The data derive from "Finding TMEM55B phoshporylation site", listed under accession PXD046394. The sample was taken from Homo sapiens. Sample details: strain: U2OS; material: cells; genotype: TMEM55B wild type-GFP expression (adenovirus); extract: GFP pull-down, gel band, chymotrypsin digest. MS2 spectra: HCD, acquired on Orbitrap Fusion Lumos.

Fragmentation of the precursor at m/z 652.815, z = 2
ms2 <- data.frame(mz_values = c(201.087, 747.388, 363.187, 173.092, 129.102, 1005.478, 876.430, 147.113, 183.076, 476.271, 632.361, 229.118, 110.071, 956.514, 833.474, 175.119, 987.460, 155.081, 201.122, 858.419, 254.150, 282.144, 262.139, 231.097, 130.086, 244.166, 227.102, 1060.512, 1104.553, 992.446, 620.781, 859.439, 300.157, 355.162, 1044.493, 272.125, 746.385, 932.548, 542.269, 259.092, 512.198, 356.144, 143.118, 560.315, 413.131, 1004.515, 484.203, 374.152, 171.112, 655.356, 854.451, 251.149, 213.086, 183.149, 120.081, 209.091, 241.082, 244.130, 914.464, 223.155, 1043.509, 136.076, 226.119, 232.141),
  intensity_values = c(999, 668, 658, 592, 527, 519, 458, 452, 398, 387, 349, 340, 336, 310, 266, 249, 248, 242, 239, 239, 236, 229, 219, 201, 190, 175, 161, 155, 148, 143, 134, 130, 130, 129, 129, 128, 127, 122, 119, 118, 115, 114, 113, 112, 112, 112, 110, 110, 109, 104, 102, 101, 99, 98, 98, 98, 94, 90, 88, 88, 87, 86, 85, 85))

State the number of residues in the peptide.
12 residues in total.

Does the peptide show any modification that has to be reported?
Yes, this peptide has deamidation on N6.

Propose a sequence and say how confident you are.
EAVEEN(+0.98)GVITDK (confident)

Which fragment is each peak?
129.10 -> y1-H2O; 130.09 -> y1-NH3; 143.12 -> int AV-CO; 147.11 -> y1; 171.11 -> int AV; 173.09 -> a2; 183.08 -> b2-H2O; 201.09 -> b2; 201.12 -> int VE-CO; 229.12 -> int VE; 231.10 -> int EE-CO; 241.08 -> int EE-H2O; 244.13 -> y2-H2O; 259.09 -> int EE; 262.14 -> y2; 272.13 -> int N(+0.98)GV; 282.14 -> b3-H2O; 300.16 -> b3; 363.19 -> y3; 476.27 -> y4; 632.36 -> y6; 747.39 -> y7; 858.42 -> y8-H2O; 876.43 -> y8; 987.46 -> y9-H2O; 1005.48 -> y9

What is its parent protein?
Lymphokine-activated killer T-cell-originated protein kinase (PBK, Q96KB5), residues 216 to 227.